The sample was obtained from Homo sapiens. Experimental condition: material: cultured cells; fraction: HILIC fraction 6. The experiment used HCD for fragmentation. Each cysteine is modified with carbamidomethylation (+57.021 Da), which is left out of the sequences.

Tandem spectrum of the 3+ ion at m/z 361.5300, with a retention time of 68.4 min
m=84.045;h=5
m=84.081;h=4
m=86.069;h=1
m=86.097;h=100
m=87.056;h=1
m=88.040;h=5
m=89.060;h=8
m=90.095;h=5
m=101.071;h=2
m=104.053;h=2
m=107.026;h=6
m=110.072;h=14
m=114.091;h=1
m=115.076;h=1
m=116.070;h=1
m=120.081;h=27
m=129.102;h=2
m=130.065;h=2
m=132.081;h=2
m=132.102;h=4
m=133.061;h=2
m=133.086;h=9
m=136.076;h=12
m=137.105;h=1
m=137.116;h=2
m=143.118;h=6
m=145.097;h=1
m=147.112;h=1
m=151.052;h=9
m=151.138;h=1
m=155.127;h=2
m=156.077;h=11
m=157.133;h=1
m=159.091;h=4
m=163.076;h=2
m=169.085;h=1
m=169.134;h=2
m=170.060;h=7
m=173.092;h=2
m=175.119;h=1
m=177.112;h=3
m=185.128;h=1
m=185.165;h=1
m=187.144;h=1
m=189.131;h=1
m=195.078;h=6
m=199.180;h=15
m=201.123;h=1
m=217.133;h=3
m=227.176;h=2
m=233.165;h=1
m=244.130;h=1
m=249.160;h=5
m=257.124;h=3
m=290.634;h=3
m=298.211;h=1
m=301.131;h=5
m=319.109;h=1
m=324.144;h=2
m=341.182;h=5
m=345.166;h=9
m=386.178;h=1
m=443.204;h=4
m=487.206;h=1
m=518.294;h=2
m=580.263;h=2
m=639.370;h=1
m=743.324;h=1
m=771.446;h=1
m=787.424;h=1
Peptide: LILYHWTH [98%]
Formula: C54H75N13O11
Precursor mass error: -2.5 ppm
Bond coverage: 6 of 7
Observed mass: 1081.568 Da
Peak identities:
- 86.097: L/I immonium
- 199.180: a2
- 110.072: H immonium
- 136.076: Y immonium
- 156.077: y1
- 301.131: int(YH)
- 159.091: W immonium
- 443.204: y3
- 257.124: y2
- 290.634: y4++
- 227.176: b2
- 324.144: int(HW)
- 580.263: y4
- 487.206: int(YHW)
- 743.324: y5